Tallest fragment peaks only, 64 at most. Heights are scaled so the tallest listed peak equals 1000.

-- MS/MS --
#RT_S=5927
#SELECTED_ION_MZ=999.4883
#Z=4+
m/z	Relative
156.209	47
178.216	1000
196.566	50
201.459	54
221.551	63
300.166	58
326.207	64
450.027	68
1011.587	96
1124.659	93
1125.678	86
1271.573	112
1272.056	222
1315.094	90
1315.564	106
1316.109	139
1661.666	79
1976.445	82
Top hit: LK(gg)NLLTDVLLESPVDGWQVVEAQGEDNMETEHGSK [60%] or other [40%]
Assignments: b8 = 1011.587 | b9 = 1124.659 | y23^2+ = 1271.573 | y24^2+ = 1315.094 | y15 = 1661.666

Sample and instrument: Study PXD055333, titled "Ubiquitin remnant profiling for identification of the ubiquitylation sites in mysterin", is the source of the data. The analysed material came from Homo sapiens. Sample details: strain: HEK293T; material: cells; genotype: mysterin ATPase mutant (K2426A/K2775A) overexpression; extract: K-ε-GG ubiquitin remnant peptide enrichment. The digest was prepared with trypsin. Instrument: Orbitrap Fusion Lumos, HCD.